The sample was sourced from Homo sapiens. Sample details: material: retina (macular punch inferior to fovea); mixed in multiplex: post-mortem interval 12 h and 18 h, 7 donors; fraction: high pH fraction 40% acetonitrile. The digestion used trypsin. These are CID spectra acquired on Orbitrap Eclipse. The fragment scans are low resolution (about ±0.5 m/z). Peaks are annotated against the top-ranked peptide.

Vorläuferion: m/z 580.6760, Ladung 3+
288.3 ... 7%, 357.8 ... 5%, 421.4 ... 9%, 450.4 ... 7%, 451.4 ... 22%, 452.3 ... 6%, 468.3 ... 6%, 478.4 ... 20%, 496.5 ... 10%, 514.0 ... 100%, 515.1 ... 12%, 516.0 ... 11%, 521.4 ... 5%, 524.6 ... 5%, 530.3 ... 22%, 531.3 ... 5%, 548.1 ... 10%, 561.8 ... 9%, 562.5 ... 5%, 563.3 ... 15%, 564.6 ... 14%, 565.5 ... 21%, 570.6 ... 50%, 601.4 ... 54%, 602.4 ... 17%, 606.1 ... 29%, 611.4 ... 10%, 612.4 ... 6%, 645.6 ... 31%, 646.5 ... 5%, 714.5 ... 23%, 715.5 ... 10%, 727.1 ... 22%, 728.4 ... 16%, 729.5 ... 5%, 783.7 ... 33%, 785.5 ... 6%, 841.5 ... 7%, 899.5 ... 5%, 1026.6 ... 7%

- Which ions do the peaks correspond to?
  288.3 y2, 530.3 y4, 601.4 y5, 714.5 y6, 357.8 y6++, 785.5 y7, 899.5 y8, 450.4 y8++, 468.3 b1, 728.4 b3, 841.5 b4, 421.4 b4++, 478.4 b5++, 1026.6 b6, 514.0 b6++, 570.6 b7++, 606.1 b8++, 727.1 b10++, 783.7 b11++, 563.3 b2-H2O, 531.3 y4 iso1, 602.4 y5 iso1, 715.5 y6 iso1, 729.5 b3 iso1

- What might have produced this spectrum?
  {"[TMTpro]-YLFLNAIANQLR": 0.99}

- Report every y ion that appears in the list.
  y2, y4, y5, y6, y7 and y8.

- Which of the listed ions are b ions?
  b1, b3, b4, b5, b6, b7, b8, b10 and b11.

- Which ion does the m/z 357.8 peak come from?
  It is y6++ at m/z 357.8: the last 6 residues (IANQLR), charge 2+.